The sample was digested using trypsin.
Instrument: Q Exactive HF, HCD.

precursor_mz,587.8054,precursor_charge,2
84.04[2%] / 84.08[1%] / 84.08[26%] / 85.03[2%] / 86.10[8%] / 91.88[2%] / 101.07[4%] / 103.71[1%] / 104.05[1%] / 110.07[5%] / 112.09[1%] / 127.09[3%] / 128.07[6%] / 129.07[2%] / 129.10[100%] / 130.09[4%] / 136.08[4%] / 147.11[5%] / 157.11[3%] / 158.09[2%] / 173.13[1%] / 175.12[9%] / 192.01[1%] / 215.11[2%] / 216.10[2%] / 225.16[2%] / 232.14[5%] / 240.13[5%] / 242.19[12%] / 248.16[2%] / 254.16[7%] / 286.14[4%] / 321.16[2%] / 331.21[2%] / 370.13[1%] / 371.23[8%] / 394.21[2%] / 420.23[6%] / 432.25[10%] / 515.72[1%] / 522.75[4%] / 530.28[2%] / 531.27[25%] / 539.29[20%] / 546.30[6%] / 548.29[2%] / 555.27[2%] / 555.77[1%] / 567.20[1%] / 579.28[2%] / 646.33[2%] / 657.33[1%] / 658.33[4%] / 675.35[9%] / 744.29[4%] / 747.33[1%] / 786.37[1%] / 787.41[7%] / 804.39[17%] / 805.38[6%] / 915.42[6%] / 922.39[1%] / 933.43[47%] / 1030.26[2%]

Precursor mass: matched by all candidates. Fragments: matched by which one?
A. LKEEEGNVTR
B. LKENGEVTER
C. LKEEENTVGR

C, which is LKEEENTVGR.

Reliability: firm, 99%
Marked peaks: immonium E-H2O at 84.04, immonium K-NH3 at 84.08, immonium L/I at 86.10, immonium R-NH3 at 112.09, y1-H2O at 157.11, y1-NH3 at 158.09, y1 at 175.12, y2-NH3 at 215.11, b2-NH3 at 225.16, y2 at 232.14, b2 at 242.19, y3 at 331.21, b3 at 371.23, y9-NH3²⁺ at 522.75, y9²⁺ at 531.27, y5 at 546.30, y6-H2O at 657.33, y6 at 675.35, y7-H2O at 786.37, y7 at 804.39, y8-H2O at 915.42, y8 at 933.43